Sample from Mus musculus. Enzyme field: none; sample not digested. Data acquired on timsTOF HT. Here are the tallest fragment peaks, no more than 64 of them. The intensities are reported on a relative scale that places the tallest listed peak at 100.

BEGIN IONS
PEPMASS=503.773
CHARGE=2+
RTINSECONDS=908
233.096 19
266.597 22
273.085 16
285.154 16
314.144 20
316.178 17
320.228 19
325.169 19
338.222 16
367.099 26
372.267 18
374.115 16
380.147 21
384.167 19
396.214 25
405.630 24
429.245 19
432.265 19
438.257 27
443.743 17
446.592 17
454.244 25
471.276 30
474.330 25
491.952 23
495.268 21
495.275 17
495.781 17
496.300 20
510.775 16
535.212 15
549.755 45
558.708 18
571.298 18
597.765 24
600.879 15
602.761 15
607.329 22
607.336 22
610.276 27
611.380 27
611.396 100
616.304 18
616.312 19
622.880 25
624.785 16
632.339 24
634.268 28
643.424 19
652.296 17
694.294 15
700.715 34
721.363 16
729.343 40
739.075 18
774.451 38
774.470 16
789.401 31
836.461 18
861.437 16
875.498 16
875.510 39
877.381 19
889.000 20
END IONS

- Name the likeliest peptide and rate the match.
  MTYHTILK
How sure: secure, 99%

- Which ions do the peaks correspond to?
  729.34,b6-H2O
774.45,y6
634.27,b5
438.26,y7^2+
611.38,y5
474.33,y4
495.27,parent-NH3^2+
429.25,y7-H2O^2+
233.10,b2
875.50,y7